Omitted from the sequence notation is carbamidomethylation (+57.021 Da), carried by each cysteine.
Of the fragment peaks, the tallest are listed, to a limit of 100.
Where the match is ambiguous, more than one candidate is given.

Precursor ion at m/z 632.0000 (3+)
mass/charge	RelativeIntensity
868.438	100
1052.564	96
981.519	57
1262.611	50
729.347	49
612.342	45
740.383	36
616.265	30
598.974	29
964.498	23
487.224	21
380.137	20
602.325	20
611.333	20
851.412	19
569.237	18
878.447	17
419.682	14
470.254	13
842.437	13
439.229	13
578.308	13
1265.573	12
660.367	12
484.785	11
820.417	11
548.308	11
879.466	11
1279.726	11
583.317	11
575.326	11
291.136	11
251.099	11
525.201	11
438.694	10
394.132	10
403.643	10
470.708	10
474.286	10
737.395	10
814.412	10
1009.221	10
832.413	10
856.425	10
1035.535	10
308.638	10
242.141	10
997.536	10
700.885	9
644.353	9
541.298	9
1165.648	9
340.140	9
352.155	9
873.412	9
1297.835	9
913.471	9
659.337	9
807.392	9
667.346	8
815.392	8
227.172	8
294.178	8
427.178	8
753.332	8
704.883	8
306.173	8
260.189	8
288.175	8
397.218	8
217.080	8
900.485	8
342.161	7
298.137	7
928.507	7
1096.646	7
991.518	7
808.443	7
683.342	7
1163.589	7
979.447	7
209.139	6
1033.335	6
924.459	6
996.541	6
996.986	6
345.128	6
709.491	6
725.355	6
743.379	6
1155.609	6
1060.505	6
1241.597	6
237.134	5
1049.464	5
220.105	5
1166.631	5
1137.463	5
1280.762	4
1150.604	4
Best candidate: VHYSELLALQEHWLR
Match confidence: 99%
Chemical formula: C88H132N24O23
Calculated monoisotopic mass: 1892.9897 Da
Explained intensity: 45%
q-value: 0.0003
Protein match: Octanoyl-[acyl-carrier-protein]:protein N-octanoyltransferase LIPT2, mitochondrial (Lipt2, Q9D009)
Position in protein: 14-28
Protein's organism: Mus musculus
Measured neutral mass: 1892.978 Da
Assigned peaks:
  209.139 a2
  217.080 internal SE
  227.172 internal LL
  237.134 b2
  251.099 internal YS
  306.173 y4^2+
  308.638 b5^2+
  474.286 y3
  487.224 b4
  583.317 y9^2+
  598.974 y14^3+
  611.333 y4
  616.265 b5
  729.347 b6
  740.383 y5
  820.417 y13-18^2+
  842.437 b7
  851.412 y6-17
  868.438 y6
  913.471 b8
  964.498 y7-17
  981.519 y7
  1035.535 y8-17
  1052.564 y8
  1165.648 y9

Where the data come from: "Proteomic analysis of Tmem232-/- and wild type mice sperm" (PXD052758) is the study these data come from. Sample organism: Mus musculus. Conditions of this sample: material: sperm from caudal epididymis; time: 8 weeks old; multiplexed genotypes: Tmem232 knockout and wild type. Peptides were generated by digestion with trypsin. Source instrument: timsTOF Pro. These are deconvoluted peaks, so an ion of higher charge, the precursor included, can appear at its 1+ m/z.